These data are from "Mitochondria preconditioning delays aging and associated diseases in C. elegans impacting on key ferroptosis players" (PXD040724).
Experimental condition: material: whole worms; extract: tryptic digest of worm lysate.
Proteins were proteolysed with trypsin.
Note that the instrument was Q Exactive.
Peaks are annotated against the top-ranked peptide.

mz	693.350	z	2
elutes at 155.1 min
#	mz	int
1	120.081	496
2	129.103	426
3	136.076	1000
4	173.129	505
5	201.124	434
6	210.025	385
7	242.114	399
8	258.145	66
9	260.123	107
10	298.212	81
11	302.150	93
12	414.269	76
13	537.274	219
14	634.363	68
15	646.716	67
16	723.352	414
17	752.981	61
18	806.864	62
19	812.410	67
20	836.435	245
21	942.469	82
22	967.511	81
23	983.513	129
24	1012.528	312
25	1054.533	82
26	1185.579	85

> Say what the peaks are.
y4: 537.274
y5 +W: 723.352
y6 +L: 836.435
y8 +AF: 1054.533
y9 +M: 1185.579
b2 +SI: 201.124
a2: 173.129
imm F: 120.081
imm Y: 136.076

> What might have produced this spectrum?
SIMAFLWAYQR (prob. 90%)

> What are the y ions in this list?
y4, y5, y6, y8 and y9.

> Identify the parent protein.
Kinetochore-associated protein rod-1 (rod-1, Q20849), residues 1540 to 1550.